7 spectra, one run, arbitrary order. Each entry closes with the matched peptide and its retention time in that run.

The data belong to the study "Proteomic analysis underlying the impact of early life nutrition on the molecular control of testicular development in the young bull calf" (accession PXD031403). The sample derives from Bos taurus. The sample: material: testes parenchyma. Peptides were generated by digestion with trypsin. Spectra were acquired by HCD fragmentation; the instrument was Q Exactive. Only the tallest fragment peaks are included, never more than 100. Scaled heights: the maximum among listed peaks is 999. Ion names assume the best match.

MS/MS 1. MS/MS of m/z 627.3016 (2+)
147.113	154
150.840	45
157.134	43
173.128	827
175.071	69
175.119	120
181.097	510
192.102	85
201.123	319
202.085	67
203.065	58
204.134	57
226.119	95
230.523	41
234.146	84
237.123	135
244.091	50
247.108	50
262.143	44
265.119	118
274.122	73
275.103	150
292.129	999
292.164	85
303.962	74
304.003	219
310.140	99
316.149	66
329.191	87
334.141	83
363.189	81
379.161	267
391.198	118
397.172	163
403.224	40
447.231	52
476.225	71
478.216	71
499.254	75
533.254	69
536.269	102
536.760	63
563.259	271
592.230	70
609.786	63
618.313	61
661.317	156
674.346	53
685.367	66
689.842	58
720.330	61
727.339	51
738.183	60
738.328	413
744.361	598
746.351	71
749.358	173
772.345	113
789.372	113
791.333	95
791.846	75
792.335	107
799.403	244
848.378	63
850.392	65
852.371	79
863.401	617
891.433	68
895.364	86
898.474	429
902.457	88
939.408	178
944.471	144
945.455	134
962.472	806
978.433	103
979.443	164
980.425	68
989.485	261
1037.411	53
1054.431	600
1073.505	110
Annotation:
- y1, 175.12
- y3, 329.19
- y4, 476.23
- y5, 563.26
- y7, 749.36
- y8, 863.40
- y9, 962.47
- b2, 292.13
- b3, 391.20
- y8-CH4SO, 799.40
- y9-CH4SO, 898.47
- y10-NH3, 1073.51
- y10-H2O++, 536.76
- b2-NH3, 275.10
- internal VSM(ox), 334.14
Best hit: YQVNSVSM(ox)GPR, high
Apparently also in the isolation window: SIDSNPYDTDK (2+, m/z 627.78): y1 147.11, b2 201.12, b3 316.15, y3 363.19, y4 478.22, y6 738.33, y7 852.37, y8 939.41, y9 1054.43
Eluted at 28.0 min

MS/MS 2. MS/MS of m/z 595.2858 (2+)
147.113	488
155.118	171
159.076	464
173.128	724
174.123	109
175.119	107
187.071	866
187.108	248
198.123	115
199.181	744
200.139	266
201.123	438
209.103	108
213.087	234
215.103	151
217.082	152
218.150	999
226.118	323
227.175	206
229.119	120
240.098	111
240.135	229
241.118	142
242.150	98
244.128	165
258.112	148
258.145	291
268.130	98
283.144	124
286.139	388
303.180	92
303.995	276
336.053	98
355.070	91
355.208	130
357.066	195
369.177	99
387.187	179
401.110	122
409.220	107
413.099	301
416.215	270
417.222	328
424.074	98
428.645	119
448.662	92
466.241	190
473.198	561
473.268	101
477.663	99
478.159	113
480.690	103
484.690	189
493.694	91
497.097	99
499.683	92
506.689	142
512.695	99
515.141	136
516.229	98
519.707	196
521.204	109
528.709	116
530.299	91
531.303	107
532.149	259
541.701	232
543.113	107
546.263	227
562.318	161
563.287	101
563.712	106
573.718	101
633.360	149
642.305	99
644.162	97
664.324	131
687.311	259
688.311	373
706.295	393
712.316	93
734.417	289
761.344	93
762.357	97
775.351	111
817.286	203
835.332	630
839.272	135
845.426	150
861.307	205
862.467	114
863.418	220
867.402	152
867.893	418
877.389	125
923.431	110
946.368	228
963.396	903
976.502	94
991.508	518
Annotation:
- y1, 175.12
- y2, 303.18
- y3, 417.22
- y4, 546.26
- y5, 706.30
- y6, 835.33
- y7, 963.40
- b2, 227.18
- y7-NH3, 946.37
- y7-H2O++, 473.20
- a2, 199.18
Best hit: LIQEC(cam)ENQR, high
Eluted at 20.3 min

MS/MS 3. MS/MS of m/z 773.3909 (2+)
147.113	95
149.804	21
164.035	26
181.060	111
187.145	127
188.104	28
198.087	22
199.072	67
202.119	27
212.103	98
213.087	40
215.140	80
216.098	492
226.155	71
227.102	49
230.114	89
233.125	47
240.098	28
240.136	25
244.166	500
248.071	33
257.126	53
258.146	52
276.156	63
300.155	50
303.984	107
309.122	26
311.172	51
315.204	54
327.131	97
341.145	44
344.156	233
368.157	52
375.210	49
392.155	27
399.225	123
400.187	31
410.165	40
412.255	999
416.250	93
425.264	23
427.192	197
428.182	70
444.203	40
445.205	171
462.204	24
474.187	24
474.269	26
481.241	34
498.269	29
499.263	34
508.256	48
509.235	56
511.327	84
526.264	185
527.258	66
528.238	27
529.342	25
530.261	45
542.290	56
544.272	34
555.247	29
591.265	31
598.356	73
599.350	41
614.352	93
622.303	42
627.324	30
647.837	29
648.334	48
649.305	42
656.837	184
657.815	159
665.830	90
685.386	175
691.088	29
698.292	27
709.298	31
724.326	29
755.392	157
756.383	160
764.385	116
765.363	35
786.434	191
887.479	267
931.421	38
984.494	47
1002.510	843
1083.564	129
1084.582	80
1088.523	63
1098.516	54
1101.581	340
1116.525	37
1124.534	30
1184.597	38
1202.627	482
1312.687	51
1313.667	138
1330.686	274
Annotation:
- y1, 147.11
- y2, 244.17
- y3, 315.20
- y4, 412.26
- y5, 511.33
- y6, 598.36
- y7, 685.39
- y8, 786.43
- y9, 887.48
- y10, 1002.51
- y11, 1101.58
- y12, 1202.63
- y13, 1330.69
- b2, 216.10
- b3, 344.16
- b4, 445.21
- b5, 544.27
- y2-H2O, 226.16
- y10-H2O, 984.49
- y11-H2O, 1083.56
- y11-H2O++, 542.29
- y13-NH3, 1313.67
- y13-H2O++, 656.84
- b2-H2O, 198.09
- b2-NH3, 199.07
- b3-NH3, 327.13
- b4-H2O, 427.19
- b5-H2O, 526.26
- b11-H2O, 1116.53
- a2, 188.10
- prec-H2O++, 764.39
- internal QT-CO, 202.12
- internal QT-H2O, 212.10
- internal QT, 230.11
- internal QQ, 257.13
Best hit: SQQTVDTTSSVPAPK, high
Eluted at 30.1 min

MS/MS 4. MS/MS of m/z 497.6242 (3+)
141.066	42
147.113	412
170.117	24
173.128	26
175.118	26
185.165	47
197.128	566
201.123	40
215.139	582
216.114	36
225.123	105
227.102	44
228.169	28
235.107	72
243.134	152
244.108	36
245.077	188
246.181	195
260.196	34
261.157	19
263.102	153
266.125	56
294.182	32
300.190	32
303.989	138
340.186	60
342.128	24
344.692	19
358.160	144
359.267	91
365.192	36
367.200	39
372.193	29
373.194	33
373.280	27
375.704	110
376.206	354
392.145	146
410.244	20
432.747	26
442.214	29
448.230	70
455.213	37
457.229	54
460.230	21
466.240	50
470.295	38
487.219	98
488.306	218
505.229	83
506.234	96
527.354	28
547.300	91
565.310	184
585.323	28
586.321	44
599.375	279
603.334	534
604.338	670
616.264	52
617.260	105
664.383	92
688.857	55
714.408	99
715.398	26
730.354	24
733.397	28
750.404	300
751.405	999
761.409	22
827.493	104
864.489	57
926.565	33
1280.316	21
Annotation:
- y1, 147.11
- y2, 260.20
- y3, 373.28
- y5, 599.38
- y5++, 300.19
- y6, 714.41
- y7, 827.49
- y8, 926.57
- b2, 266.13
- b3, 365.19
- b4, 466.24
- b5, 565.31
- b6, 664.38
- b4-H2O, 448.23
- b5-H2O, 547.30
Best hit: HQVTVVLDPEILK, high
Apparently also in the isolation window: ELFDELVK (2+, m/z 496.77): b2 243.13, y2 246.18, y3 359.27, y4 488.31, b4 505.23, y5 603.33, y6 750.40
Eluted at 75.7 min

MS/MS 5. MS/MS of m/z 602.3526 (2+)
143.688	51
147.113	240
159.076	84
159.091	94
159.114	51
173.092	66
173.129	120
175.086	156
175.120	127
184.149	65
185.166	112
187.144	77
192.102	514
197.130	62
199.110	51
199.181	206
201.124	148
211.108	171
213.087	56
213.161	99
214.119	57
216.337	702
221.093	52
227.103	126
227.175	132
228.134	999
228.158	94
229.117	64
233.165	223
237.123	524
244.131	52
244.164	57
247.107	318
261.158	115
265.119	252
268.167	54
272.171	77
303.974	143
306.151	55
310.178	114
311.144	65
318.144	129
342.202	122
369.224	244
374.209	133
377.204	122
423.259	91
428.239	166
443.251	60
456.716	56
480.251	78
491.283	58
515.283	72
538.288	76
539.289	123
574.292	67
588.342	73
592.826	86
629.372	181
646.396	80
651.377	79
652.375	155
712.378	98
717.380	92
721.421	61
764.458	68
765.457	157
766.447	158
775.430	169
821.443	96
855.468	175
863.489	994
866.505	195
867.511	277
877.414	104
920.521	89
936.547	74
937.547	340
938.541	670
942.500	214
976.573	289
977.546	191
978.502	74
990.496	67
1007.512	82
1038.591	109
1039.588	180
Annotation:
- y1, 147.11
- y3, 377.20
- y7, 863.49
- y8, 976.57
- b2, 228.13
- b2-NH3, 211.11
- b9-H2O, 1039.59
- internal IPY, 374.21
- internal PYLIT, 588.34
- internal PYLITE, 717.38
Best hit: VQIPYLITEK, fairly high
Eluted at 78.8 min

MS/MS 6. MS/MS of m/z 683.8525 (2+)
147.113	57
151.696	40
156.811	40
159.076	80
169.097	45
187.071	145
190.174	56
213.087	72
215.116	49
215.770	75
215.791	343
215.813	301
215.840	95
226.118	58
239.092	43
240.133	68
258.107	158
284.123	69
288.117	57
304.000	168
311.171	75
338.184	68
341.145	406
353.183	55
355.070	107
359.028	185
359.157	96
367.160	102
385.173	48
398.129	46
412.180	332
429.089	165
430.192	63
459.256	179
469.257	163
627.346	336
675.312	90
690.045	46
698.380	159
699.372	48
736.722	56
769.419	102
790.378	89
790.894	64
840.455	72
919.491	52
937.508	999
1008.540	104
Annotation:
- y1, 147.11
- y5, 459.26
- y7, 627.35
- y8, 698.38
- y9, 769.42
- y10, 840.46
- y11, 937.51
- y11++, 469.26
- y12, 1008.54
- b2, 187.07
- b3, 258.11
- b4, 359.16
- b5, 430.19
- y11-H2O, 919.49
- b4-H2O, 341.15
- b5-H2O, 412.18
- a2, 159.08
- internal AP, 169.10
- internal PAG, 226.12
- internal APA, 240.13
- internal APAA, 311.17
Best hit: DAATAPAAAPAPAGSK, high
Eluted at 24.5 min

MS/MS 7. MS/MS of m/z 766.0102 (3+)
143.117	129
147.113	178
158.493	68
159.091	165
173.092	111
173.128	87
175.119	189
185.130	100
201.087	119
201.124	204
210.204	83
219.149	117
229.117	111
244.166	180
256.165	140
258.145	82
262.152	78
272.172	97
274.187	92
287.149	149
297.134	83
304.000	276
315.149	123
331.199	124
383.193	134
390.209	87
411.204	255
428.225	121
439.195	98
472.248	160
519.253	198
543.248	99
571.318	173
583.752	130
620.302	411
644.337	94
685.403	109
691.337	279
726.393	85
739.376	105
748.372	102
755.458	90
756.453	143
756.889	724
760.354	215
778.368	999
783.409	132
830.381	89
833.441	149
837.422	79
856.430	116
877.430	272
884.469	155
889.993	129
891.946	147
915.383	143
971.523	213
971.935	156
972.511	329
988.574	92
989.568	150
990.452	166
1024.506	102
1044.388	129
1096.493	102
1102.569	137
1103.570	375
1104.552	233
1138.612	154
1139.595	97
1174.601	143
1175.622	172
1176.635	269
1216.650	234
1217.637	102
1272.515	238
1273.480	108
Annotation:
- y1, 175.12
- y2, 262.15
- y3, 390.21
- y4, 519.25
- y5, 620.30
- y6, 691.34
- y7, 778.37
- y8, 877.43
- y9, 1024.51
- b3, 439.20
- b8, 1044.39
- b10, 1272.52
- y7-H2O, 760.35
- a3, 411.20
- internal VSA, 258.15
Best hit: FYQAEM(ox)EELDFVSATEQSR, high
Eluted at 78.8 min